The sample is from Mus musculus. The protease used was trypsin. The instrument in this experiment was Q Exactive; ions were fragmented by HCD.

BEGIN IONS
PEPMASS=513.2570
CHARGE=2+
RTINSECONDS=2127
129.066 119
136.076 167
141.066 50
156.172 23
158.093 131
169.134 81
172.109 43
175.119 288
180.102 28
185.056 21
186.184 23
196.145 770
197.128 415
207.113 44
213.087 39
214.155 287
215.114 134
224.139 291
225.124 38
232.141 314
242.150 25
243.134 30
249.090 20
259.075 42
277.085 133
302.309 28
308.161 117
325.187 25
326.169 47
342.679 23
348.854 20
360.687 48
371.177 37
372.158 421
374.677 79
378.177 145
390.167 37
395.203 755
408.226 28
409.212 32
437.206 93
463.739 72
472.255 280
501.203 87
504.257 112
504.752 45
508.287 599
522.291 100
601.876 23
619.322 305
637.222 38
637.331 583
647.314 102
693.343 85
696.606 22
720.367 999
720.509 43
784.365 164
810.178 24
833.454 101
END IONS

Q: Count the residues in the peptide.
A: Residue count: 8.

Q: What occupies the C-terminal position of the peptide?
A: The residue is arginine (R).

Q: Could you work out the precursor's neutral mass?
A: Computed: 1024.499 Da. Method: (m/z − 1.00728) × 2.

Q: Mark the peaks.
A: y6-CH4SO+ at 720.367; y3+ at 395.203; y4+ at 508.287; y5+ at 637.331; b3-NH3+ at 372.158; y2+ at 232.141; y5-H2O+ at 619.322; b2-H2O+ at 224.139; y1+ at 175.119; a2+ at 214.155; imm. Y at 136.076; y6+ at 784.365; y3-NH3+ at 378.177; y2-NH3+ at 215.114; int(M[+15.9949]E) at 277.085; y1-NH3+ at 158.093; precursor-H2O++ at 504.257; y7-CH4SO+ at 833.454; b4-NH3+ at 501.203; int(M[+15.9949]E-H2O) at 259.075; b2-NH3+ at 225.124; b3-H2O+ at 371.177; int(LM[+15.9949]E) at 390.167; int(EL) at 243.134; b2+ at 242.150; b3-CH4SO+ at 325.187; int(M[+15.9949]E-CO) at 249.090

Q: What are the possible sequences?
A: {"QLM[+15.9949]ELYGR": "99%"}